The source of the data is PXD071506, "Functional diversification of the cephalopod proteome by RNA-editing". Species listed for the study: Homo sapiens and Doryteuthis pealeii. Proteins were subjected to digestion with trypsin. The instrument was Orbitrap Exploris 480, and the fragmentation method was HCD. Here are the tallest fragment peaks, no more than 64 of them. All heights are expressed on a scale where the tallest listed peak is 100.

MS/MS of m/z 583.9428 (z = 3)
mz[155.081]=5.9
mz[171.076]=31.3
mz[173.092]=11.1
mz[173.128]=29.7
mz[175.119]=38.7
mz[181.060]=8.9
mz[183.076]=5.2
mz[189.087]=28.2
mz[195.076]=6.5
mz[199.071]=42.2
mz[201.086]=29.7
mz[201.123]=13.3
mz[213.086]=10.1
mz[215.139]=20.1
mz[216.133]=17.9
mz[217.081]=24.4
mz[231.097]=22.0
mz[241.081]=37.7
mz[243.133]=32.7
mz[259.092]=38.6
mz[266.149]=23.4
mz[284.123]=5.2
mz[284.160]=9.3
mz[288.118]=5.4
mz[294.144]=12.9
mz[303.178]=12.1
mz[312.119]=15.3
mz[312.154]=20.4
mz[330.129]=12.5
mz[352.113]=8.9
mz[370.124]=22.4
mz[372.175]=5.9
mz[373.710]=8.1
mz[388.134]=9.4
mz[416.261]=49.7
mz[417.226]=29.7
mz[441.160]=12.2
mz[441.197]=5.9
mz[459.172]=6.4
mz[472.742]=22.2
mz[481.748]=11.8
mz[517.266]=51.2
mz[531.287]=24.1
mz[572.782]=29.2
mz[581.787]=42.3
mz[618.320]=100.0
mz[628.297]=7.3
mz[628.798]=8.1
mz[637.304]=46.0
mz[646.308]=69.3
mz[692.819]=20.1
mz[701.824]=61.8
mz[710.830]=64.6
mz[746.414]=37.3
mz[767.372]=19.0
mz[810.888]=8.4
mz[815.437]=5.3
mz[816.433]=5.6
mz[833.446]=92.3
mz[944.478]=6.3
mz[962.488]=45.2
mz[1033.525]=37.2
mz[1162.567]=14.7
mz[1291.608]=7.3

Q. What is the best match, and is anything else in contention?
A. ESLEEEAESKSDLQR
Certainty: 0.99
Alternative assignments: none close

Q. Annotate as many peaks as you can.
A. 173.092 is int EA-CO, 173.128 is int SL-CO, 175.119 is y1+, 183.076 is int EA-H2O, 189.087 is a2+, 199.071 is b2-H2O+, 201.086 is int EA, 201.123 is int SL, 215.139 is int LE-CO, 216.133 is int SK, 217.081 is b2+, 231.097 is int EE-CO, 241.081 is int EE-H2O, 243.133 is int LE, 259.092 is int EE, 266.149 is y4++, 288.118 is int AES, 303.178 is y2+, 312.119 is int EEA-H2O, 312.154 is b3-H2O+, 330.129 is int EEA, 370.124 is int EEE-H2O, 372.175 is int LEE, 373.710 is y6++, 388.134 is int EEE, 416.261 is y3+, 417.226 is y7++, 441.197 is b4-H2O+, 459.172 is int EEEA, 472.742 is y8-H2O++, 481.748 is y8++, 517.266 is y9++, 531.287 is y4+, 572.782 is y10-H2O++, 581.787 is y10++, 618.320 is y5+, 637.304 is y11-H2O++, 646.308 is y11++, 701.824 is y12-H2O++, 710.830 is y12++, 746.414 is y6+, 767.372 is y13++, 810.888 is y14++, 815.437 is y7-H2O+, 833.446 is y7+, 944.478 is y8-H2O+, 962.488 is y8+, 1033.525 is y9+, 1162.567 is y10+, 1291.608 is y11+

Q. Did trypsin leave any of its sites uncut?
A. 1 (after K10).

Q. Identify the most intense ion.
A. The peak at m/z 618.320 is assigned to y5+, which represents the last 5 residues (SDLQR), charge 1+.

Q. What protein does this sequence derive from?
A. Myosin heavy chain isoform C (MYH, G4V4Y8, Doryteuthis pealeii), residues 1345 to 1359 (other genes whose proteins hold it: 1).

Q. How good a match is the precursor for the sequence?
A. Calculation gives m/z 583.9428, hence an error of +0.1 ppm.